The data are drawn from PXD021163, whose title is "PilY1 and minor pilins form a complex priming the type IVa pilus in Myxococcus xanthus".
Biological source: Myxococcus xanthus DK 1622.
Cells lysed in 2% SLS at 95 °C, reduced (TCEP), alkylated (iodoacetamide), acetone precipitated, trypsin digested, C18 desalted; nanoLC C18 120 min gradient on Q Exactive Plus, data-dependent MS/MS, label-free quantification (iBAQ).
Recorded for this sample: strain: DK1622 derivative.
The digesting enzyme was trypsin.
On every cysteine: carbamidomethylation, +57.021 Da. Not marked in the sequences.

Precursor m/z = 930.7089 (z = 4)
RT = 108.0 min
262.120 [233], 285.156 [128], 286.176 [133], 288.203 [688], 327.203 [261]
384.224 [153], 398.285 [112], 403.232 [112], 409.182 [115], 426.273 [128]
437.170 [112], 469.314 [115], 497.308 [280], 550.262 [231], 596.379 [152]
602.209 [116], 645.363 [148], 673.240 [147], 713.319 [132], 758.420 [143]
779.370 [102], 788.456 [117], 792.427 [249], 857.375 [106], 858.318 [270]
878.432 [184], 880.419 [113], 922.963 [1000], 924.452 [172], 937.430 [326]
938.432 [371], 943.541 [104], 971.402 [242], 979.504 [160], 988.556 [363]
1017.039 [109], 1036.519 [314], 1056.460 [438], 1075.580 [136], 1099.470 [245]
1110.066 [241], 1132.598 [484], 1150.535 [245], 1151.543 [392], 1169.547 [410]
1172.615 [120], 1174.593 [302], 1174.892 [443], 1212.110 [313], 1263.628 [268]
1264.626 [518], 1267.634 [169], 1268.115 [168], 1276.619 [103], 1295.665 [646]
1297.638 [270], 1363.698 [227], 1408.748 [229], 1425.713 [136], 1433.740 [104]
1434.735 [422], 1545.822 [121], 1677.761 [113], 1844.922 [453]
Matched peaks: 922.963 -> y16++; 288.203 -> y2; 1295.665 -> y11; 1132.598 -> y10; 1844.922 -> y16; 1056.460 -> b10; 1169.547 -> b11; 1151.543 -> b11-H2O; 988.556 -> y8; 1036.519 -> y18++; 1212.110 -> y21++; 1174.593 -> y20-H2O++; 792.427 -> y6; 1110.066 -> y19++; 262.120 -> int(FN); 550.262 -> int(PSDHL); 1408.748 -> y12; 1267.634 -> y22-NH3++; 979.504 -> y17++; 645.363 -> y5; 1075.580 -> y9; 286.176 -> b3; 1545.822 -> y13; 403.232 -> y3
Rank 1: VVSMDMHAGQIQGFFNIPSDHLYGSPVFLEDLR, 0.99
Modified residues: none
Theoretical neutral mass: 3718.7912 Da
Precursor error: +4.1 ppm
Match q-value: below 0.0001
Organism: Myxococcus xanthus
Order taken from the database: V1-S3, M4-Q10, G13-F14, P18-D20, P26-V27, L29-E30, L32-R33
Another precursor seems to contribute: LVGGVAVINVGAATETEMK/2 at m/z 930.00, with 327.203 -> b4; 426.273 -> b5; 497.308 -> b6; 596.379 -> b7; 937.430 -> y9; 1150.535 -> y11; 1263.628 -> y12; 1433.740 -> y14